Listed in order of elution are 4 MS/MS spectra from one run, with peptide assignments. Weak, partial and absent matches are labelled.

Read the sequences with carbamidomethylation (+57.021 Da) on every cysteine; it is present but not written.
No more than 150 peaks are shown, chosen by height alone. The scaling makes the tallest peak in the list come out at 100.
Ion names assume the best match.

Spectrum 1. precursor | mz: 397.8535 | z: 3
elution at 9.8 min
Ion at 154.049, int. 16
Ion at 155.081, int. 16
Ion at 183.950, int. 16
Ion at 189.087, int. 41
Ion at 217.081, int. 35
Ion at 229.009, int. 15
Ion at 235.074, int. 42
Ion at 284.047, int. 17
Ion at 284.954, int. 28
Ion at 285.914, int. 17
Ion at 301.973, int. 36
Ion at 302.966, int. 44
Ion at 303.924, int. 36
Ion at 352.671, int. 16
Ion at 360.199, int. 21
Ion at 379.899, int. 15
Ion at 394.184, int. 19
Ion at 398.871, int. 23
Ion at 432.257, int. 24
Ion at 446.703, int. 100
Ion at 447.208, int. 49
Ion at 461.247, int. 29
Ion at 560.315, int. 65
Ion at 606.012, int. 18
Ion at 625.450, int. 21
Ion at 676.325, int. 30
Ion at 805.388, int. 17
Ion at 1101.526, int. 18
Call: no reliable match

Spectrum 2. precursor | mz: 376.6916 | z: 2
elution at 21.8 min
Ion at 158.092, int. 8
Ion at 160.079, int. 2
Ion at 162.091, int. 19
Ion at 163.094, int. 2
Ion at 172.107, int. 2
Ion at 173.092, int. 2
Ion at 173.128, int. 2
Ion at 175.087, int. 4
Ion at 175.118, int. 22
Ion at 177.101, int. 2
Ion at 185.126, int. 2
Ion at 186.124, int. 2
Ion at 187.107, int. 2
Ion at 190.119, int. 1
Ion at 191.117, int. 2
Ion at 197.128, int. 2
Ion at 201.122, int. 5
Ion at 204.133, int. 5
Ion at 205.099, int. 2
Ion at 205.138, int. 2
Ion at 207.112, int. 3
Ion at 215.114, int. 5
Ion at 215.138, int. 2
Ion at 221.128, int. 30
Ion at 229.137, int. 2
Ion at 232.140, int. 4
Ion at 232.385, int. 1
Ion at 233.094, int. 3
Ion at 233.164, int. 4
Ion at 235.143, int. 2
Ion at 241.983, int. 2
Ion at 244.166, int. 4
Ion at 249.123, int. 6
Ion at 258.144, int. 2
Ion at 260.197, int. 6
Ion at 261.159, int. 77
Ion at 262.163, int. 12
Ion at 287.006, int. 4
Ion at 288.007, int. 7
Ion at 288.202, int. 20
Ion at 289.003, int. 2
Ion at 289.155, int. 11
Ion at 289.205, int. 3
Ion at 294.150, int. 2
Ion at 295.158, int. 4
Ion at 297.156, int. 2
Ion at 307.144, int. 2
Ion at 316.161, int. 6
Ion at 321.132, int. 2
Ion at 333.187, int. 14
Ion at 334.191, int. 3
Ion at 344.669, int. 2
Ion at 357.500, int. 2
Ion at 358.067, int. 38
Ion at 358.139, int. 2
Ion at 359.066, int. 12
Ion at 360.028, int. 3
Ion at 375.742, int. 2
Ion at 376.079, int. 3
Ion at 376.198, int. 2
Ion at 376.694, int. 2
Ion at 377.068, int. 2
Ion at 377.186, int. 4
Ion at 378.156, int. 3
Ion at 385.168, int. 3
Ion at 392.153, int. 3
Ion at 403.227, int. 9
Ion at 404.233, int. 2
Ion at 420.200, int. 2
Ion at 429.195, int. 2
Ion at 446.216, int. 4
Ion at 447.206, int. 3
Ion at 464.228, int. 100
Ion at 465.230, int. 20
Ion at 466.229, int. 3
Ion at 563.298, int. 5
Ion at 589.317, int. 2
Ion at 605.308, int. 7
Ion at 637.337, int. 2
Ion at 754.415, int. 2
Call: unidentified

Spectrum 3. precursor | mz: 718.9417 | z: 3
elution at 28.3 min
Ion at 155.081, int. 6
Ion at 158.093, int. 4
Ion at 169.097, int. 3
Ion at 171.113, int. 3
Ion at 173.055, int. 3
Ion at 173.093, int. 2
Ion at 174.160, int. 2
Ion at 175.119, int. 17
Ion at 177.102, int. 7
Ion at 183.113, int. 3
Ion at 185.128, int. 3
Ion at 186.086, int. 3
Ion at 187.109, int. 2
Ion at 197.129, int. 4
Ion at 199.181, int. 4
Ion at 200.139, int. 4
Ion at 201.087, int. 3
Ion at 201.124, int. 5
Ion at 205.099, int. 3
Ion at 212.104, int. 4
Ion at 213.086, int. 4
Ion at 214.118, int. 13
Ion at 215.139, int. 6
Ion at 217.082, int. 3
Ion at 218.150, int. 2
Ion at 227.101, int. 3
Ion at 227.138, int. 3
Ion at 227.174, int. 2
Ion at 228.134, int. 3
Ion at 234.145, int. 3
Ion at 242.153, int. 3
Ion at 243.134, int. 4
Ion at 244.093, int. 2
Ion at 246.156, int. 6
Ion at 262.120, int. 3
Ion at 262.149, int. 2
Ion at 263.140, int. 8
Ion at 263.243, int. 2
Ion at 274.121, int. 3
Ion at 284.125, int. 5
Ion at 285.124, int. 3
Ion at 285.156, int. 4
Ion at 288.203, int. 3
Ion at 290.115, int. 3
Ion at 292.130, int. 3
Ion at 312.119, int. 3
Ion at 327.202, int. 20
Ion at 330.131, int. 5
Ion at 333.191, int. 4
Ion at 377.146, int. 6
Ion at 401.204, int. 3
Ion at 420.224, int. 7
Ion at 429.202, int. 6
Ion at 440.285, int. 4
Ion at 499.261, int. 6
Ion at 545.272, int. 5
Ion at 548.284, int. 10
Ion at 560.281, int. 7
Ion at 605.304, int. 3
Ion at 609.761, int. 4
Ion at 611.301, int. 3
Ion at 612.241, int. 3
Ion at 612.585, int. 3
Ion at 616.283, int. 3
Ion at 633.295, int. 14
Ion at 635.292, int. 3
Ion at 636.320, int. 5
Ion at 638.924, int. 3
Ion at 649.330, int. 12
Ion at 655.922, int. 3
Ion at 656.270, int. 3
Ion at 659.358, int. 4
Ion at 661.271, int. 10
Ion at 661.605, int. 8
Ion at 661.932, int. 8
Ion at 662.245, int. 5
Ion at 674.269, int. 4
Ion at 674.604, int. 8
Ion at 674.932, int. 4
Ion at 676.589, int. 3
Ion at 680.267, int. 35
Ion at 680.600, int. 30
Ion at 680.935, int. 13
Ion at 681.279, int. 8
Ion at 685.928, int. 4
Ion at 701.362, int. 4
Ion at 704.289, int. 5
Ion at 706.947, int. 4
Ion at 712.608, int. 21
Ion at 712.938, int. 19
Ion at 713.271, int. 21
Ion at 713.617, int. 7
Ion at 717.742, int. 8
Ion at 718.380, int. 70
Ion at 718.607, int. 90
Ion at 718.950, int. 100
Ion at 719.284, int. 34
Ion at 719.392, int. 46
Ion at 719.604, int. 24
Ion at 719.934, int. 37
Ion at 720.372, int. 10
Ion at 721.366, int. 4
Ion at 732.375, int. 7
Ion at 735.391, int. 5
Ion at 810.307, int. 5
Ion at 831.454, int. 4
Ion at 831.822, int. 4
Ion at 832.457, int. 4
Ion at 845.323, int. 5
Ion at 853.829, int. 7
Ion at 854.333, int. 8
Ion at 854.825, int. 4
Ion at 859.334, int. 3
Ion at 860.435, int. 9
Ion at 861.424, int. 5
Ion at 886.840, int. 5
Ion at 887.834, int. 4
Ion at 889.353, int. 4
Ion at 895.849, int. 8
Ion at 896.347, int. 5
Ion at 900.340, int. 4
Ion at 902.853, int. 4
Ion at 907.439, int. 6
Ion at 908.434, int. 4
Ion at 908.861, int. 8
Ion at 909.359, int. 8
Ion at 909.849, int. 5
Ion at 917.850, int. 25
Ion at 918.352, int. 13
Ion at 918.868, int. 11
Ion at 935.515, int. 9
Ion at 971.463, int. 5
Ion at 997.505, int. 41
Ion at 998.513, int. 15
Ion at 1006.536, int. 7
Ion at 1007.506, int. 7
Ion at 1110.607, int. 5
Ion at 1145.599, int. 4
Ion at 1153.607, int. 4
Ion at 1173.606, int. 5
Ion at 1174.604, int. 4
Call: no peptide assigned

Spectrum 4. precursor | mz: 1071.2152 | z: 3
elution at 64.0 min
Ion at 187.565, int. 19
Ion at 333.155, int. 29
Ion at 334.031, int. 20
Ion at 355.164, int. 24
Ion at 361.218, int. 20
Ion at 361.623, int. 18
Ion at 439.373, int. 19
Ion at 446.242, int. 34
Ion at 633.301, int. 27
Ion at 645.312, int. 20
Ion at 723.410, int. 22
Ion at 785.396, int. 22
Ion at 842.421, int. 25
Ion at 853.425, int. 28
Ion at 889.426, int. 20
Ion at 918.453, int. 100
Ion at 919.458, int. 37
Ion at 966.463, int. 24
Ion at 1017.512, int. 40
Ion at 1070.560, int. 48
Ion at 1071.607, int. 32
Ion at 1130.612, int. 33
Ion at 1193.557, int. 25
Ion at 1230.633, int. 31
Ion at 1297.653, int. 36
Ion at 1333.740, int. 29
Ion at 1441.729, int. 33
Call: no confident match

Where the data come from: The sample was prepared from Nicotiana benthamiana. Sample conditions: material: leaf; treatment: biotin labelling; time: 30 min; extract: streptavidin enrichment of biotinylated proteins. The proteins were cleaved with trypsin. Instrument: Q Exactive, HCD.